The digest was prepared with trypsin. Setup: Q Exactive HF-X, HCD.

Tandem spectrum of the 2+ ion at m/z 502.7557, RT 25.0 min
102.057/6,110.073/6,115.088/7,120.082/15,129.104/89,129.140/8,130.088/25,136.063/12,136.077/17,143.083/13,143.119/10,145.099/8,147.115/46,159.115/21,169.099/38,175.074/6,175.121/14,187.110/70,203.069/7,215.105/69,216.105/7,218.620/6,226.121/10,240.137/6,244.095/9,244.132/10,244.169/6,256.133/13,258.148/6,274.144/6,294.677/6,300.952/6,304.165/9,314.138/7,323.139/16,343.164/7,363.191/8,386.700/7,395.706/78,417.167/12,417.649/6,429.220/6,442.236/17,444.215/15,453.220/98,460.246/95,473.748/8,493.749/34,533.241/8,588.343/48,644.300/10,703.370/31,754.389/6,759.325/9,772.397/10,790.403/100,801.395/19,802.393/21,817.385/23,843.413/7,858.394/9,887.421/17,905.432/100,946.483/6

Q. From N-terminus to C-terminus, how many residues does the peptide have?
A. Length: 9 residues.

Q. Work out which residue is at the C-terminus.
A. Lysine, symbol K.

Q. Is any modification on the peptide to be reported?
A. No.

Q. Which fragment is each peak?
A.
147.115 y1
363.191 y3
460.246 y4
588.343 y5
294.677 y5^2
703.370 y6
790.403 y7
395.706 y7^2
905.432 y8
453.220 y8^2
215.105 b2
417.167 b4
858.394 b8
129.104 y1-H2O
130.088 y1-NH3
258.148 y2-H2O
442.236 y4-H2O
772.397 y7-H2O
386.700 y7-H2O^2
887.421 y8-H2O
444.215 y8-H2O^2
187.110 a2
274.144 a3
493.749 precursor-H2O^2
175.074 internal DS-CO
203.069 internal DS
244.132 internal DK
314.138 internal PSE
102.057 imm. E

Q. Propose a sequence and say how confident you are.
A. VDSDKPSEK (confident)

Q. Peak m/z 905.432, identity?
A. Peak at m/z 905.432, assigned y8: the last 8 residues (DSDKPSEK), charge 1+.

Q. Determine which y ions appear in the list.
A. y1, y3, y4, y5, y6, y7 and y8.

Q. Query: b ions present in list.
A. b2, b4 and b8.

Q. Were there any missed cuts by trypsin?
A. Missed cleavages: none.